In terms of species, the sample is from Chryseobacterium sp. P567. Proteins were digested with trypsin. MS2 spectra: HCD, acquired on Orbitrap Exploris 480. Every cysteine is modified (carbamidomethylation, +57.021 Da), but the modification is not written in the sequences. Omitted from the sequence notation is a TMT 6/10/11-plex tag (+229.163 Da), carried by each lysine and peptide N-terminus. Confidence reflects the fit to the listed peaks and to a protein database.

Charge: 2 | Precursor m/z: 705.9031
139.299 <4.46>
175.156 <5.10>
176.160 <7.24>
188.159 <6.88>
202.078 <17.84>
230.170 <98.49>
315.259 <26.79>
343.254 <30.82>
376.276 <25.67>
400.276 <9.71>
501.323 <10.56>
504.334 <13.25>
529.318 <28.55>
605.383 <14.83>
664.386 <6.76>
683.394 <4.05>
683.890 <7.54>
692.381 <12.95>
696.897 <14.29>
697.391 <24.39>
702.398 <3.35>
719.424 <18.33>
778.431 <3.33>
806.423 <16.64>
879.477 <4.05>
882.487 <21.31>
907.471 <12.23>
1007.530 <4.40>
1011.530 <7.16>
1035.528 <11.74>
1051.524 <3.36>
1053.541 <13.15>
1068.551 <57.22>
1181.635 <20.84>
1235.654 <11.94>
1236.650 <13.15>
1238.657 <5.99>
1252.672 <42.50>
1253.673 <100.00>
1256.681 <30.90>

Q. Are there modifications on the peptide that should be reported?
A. No, none to report.

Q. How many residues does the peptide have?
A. Peptide length = 8 residues.

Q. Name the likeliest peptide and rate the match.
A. IGEYNTQK (prob. 99%)

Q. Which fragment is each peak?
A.
376.276  y1 +K
504.334  y2 +Q
605.383  y3 +T
719.424  y4 +N
882.487  y5 +Y
1011.530  y6 +E
1068.551  y7 +G
343.254  b1 +I
400.276  b2 +G
529.318  b3 +E
692.381  b4 +Y
806.423  b5 +N
907.471  b6 +T
1035.528  b7 +Q
702.398  y4-NH3
1051.524  y7-NH3
315.259  a1
501.323  a3
664.386  a4
778.431  a5
879.477  a6
1007.530  a7
696.897  precursor-H2O++
697.391  precursor-NH3++
230.170  cleaved tag

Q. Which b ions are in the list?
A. b1, b2, b3, b4, b5, b6 and b7.